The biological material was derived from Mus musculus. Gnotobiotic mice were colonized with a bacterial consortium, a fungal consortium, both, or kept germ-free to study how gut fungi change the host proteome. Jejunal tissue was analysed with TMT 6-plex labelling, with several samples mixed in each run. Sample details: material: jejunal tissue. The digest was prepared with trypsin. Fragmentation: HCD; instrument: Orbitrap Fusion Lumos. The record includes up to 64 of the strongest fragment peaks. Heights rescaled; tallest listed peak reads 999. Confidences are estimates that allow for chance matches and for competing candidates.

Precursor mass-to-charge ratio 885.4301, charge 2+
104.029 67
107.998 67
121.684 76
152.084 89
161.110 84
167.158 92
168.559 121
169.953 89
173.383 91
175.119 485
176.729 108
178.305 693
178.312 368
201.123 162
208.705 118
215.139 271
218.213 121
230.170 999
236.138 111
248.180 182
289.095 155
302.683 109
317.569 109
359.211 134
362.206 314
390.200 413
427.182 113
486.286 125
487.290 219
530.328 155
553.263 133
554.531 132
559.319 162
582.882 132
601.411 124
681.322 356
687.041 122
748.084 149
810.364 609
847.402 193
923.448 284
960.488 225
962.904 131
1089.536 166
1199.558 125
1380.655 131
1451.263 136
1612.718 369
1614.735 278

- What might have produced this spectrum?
  [TMT6plex]-C[Carbamidomethyl]YQELC[Carbamidomethyl]QLAAER, high, 99%

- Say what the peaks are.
  tag ion at 230.170 | b4+ at 810.364 | y1+ at 175.119 | b1+ at 390.200 | b3+ at 681.322 | a1+ at 362.206 | b5+ at 923.448 | y8+ at 960.488 | y7+ at 847.402 | y9+ at 1089.536 | y5+ at 559.319 | b2+ at 553.263 | y11+ at 1380.655